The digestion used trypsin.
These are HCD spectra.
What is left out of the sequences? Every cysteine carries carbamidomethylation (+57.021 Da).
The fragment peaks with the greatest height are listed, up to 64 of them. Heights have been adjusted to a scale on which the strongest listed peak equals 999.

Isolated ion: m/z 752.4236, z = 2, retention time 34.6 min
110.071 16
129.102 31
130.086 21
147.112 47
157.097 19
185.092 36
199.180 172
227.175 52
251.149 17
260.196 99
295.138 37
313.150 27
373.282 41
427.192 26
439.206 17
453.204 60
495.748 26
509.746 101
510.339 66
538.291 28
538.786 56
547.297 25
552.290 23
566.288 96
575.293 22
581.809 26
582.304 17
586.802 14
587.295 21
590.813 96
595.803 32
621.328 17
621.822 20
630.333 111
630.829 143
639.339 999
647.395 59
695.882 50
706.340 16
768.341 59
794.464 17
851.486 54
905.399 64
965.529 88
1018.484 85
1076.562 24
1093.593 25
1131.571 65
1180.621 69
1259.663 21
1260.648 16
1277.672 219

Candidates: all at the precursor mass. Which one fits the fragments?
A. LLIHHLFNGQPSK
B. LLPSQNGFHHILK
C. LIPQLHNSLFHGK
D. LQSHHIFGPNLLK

Answer: B
Counting the matched b and y ions gives 6 for A, 18 for B, 7 for C and 6 for D.

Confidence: 0.99
Fragment annotation:
147.112 → y1+
260.196 → y2+
373.282 → y3+
510.339 → y4+
647.395 → y5+
794.464 → y6+
851.486 → y7+
965.529 → y8+
1093.593 → y9+
547.297 → y9++
1180.621 → y10+
590.813 → y10++
1277.672 → y11+
639.339 → y11++
695.882 → y12++
227.175 → b2+
1131.571 → b10+
566.288 → b10++
129.102 → y1-H2O+
130.086 → y1-NH3+
1076.562 → y9-NH3+
538.786 → y9-NH3++
581.809 → y10-H2O++
582.304 → y10-NH3++
1259.663 → y11-H2O+
1260.648 → y11-NH3+
630.333 → y11-H2O++
630.829 → y11-NH3++
199.180 → a2+
157.097 → internal-PS-CO
185.092 → internal-PS
251.149 → internal-HI
295.138 → internal-PSQ-H2O
313.150 → internal-PSQ
427.192 → internal-PSQN
110.071 → immonium H